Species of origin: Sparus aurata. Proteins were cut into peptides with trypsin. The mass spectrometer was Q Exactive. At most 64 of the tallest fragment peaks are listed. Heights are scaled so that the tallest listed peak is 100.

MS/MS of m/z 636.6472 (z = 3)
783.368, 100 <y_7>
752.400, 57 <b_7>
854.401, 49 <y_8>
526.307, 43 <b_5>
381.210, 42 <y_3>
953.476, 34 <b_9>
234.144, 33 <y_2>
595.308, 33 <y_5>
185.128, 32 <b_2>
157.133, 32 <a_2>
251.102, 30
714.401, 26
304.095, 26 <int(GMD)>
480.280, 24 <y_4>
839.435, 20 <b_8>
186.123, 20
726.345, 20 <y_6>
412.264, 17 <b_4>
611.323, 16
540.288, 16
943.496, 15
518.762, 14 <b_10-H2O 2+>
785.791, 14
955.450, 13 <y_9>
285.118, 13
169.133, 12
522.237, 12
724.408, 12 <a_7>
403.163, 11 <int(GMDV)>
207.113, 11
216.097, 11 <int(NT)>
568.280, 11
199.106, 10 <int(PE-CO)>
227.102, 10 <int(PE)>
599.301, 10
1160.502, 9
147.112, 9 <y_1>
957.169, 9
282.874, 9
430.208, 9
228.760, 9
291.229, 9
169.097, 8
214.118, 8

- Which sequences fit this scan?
  LAARNPESNTAGMDVFSK
Confidence: 99%

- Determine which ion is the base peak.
  m/z 783.368 corresponds to y_7, i.e. the last 7 residues (GMDVFSK), charge 1+.

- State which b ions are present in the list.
  b2, b4, b5, b7, b8 and b9.